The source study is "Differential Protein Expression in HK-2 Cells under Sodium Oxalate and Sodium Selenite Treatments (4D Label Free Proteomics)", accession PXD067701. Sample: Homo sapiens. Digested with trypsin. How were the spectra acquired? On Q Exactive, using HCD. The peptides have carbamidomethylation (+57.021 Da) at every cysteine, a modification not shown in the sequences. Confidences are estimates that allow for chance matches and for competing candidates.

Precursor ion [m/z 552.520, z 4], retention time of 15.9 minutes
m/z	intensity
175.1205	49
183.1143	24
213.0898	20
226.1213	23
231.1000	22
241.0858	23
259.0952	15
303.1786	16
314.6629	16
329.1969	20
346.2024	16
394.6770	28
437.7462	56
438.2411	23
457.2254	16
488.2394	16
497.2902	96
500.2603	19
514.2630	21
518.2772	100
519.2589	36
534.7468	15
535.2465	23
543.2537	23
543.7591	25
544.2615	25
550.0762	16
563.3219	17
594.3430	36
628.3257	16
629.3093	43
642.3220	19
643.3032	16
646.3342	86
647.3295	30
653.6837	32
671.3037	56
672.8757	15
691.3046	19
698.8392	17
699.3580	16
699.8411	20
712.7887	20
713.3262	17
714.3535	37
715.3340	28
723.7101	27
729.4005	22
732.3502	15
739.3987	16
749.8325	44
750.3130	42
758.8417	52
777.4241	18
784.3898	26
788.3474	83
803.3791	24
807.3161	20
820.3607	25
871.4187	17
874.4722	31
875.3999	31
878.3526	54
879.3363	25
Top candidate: DKEEEEEERPGTSPPPAPGR [probable, 90%]
Cleavages seen: 5 of 19
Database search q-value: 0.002
From protein: Very large A-kinase anchor protein (CRYBG3, Q68DQ2)
Species: Homo sapiens
Measured neutral mass: 2206.051 Da
Order taken from the database: D1-S13, P16-A17, P18-G19
Marked peaks:
  175.1205 y1
  329.1969 y3
  497.2902 y5
  594.3430 y6
  346.2024 y7(2+)
  226.1213 b2-H2O
  749.8325 b13-H2O(2+)
  750.3130 b13-NH3(2+)